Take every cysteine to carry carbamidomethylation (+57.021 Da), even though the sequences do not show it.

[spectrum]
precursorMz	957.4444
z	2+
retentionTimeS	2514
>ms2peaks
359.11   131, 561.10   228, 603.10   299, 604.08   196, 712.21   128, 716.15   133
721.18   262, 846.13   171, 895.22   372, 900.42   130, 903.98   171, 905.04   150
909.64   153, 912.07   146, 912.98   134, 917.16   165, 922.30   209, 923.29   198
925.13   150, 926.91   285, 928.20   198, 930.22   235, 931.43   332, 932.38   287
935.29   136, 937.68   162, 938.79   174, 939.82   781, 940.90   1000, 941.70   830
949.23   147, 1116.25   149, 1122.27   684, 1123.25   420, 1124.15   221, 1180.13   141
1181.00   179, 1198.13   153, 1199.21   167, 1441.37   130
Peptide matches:
  EQTDPVEQAAEINQADR | high
Chemical formula: C77H124N24O33
Theoretical neutral mass: 1912.8763 Da
Precursor error: -1.1 ppm
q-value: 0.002
Neutral mass: 1912.874 Da
Order not fixed by the main ion series: E1-T3, P5-E11, N13-R17
Fragment ions:
* 359.11 = b3
* 603.10 = y5
* 716.15 = y6
* 721.18 = y13²⁺

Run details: Digestion was done with trypsin. The peptide ions were fragmented by CID. Low-resolution MS/MS; allow 0.5 m/z on fragment masses.